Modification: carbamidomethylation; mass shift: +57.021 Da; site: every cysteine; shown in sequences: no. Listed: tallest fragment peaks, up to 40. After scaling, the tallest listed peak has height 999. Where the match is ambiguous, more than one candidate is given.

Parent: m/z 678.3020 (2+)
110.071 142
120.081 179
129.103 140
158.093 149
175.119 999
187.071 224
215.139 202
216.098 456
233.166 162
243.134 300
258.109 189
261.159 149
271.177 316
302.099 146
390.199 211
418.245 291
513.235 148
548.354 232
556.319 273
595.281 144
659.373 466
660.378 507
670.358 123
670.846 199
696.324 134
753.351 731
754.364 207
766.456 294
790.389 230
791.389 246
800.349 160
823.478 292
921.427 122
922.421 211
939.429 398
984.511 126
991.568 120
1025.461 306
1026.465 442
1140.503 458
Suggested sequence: SQNSWGTGESFR (secure)
Calculated monoisotopic mass: 1354.5902 Da | Mass error: -0.5 ppm | Explained intensity: 41% | Protein: Lamin-B2 (LMNB2, F1MJI7) | Protein positions: 557-568
Assigned peaks:
- immonium F, 120.081
- y1-NH3, 158.093
- y1, 175.119
- internal GE, 187.071
- b2, 216.098
- y5, 595.281
- y6, 696.324
- y7, 753.351
- y8-H2O, 921.427
- y8, 939.429
- y9, 1026.465
- y10, 1140.503

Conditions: Species: Bos taurus. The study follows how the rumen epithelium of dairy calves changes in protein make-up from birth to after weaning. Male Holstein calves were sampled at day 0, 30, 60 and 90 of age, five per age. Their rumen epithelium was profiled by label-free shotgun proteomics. The sample was digested using trypsin. Run on Q Exactive HF, fragmented with HCD.